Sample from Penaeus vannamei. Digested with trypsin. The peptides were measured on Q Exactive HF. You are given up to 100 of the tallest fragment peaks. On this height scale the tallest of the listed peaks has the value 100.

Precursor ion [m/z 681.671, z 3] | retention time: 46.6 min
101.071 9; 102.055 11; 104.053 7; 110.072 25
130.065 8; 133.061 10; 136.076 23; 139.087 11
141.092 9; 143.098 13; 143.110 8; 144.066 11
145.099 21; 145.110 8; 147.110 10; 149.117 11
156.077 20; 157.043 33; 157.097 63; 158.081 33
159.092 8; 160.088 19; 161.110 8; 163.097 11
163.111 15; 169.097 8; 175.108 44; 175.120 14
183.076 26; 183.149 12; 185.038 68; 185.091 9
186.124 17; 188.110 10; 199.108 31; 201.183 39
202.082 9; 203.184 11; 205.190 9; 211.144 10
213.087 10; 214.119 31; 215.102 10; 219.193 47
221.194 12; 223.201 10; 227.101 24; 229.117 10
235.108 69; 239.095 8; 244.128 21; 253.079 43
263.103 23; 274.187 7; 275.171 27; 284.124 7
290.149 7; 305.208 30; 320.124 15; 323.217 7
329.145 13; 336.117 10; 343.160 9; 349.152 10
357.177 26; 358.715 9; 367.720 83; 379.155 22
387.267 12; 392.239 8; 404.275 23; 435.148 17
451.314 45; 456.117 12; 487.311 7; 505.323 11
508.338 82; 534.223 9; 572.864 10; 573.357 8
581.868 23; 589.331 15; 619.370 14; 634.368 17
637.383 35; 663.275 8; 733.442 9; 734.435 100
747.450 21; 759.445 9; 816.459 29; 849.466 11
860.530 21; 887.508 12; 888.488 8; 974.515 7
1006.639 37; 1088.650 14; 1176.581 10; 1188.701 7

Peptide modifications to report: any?
Yes - an iTRAQ 8-plex tag on K16.

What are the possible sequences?
DFGDVNSFVNVDPEGK(itraq8)
Chance of being right: 99%
Alternatives: none found

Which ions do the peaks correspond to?
y1 451.314 | y2 508.338 | y3 637.383 | y4 734.435 | y4++ 367.720 | y5 849.466 | b2 263.103 | b3 320.124 | b4 435.148 | b5 534.223 | y3-H2O 619.370 | y4-H2O++ 358.715 | a2 235.108 | internal PEG 284.124 | internal DVN 329.145 | internal NSF 349.152 | E immonium 102.055